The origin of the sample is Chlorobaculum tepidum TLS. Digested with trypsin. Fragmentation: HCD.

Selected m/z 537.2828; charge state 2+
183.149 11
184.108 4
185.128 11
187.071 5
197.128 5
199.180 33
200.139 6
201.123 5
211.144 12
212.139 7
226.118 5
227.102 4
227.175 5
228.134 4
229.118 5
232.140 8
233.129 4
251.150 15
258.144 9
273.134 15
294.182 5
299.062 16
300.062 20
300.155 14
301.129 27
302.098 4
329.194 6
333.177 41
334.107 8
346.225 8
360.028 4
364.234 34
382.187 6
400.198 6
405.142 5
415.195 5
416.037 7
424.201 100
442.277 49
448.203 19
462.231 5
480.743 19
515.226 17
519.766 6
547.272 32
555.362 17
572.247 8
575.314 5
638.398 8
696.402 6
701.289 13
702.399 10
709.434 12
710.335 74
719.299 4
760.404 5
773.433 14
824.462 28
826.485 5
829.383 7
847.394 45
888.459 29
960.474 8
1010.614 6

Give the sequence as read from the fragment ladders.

The precursor's neutral mass is 1072.551 Da, given m/z 537.2828 and charge 2+.

y ladder (C-terminus first), start = water + proton (19.018):
y(n) 333.177: +314.159 = a gap that fits K + W (order open)
y(n) 448.203: +115.026 = D
y(n) 547.272: +99.069 = V
y(n) 710.335: +163.063 = Y
y(n) 847.394: +137.059 = H
y(n) 960.474: +113.080 = L/I
Final y -> MH+: 113.08 = L/I

b ladder, starting at 1.007 for a proton, read from the N-terminus:
b2 227.175: +226.168 = tentatively L/I + L/I
b3 364.234: +137.059 = H

Reading, N- to C-terminus: LLHYVD[gap 314.159] (unresolved stretches are given as masses). Mass does not tell L from I, so L stands for either.

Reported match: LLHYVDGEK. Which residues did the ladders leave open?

GEK weighs 314.159, for the gap of 314.159.
Peptide mass: 1072.555 Da (calculated).

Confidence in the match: secure
Annotation: 187.071 = int GE, 199.180 = a2, 227.175 = b2, 251.150 = int LH, 258.144 = y2-H2O, 273.134 = int HY-CO, 301.129 = int HY, 302.098 = int DGE, 333.177 = y3, 346.225 = b3-H2O, 364.234 = b3, 400.198 = int HYV, 415.195 = y7-H2O^2, 424.201 = y7^2, 448.203 = y4, 480.743 = y8^2, 515.226 = int HYVD, 547.272 = y5, 710.335 = y6, 829.383 = y7-H2O, 847.394 = y7, 960.474 = y8